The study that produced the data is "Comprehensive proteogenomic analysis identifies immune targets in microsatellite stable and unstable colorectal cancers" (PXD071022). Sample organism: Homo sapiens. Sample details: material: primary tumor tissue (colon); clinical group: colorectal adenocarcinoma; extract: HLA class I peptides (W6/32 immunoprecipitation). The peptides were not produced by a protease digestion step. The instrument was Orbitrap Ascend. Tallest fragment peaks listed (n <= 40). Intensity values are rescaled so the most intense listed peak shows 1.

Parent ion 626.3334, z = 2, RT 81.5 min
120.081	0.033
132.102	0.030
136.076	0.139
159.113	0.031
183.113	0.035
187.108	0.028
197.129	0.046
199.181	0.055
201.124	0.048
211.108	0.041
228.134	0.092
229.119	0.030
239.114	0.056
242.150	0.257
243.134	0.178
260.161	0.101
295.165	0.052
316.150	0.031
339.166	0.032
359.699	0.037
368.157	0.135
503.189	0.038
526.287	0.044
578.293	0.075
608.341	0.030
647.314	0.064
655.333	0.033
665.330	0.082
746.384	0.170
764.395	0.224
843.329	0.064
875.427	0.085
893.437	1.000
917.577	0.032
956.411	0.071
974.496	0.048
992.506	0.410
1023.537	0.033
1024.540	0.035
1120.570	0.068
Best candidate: THEPISVEVQL
Conf.: 99%
Mass error: +1.3 ppm; Matched intensity: 82%; Bond coverage: 8 of 10; From protein: Selenocysteine insertion sequence-binding protein 2-like (SECISBP2L, Q93073); Observed mass: 1250.652 Da
Interpreted peaks:
132.102	y1
260.161	y2
239.114	b2
368.157	b3
578.293	b5
665.330	b6
764.395	b7
893.437	b8
992.506	b9
1120.570	b10
242.150	y2-18
243.134	y2-17
647.314	b6-18
746.384	b7-18
875.427	b8-18
974.496	b9-18
159.113	SV-28 internal
183.113	IS-18 internal
187.108	SV internal
201.124	IS internal
211.108	VE-18 internal
228.134	VQ internal
229.119	VE internal
316.150	SVE internal
526.287	PISVE internal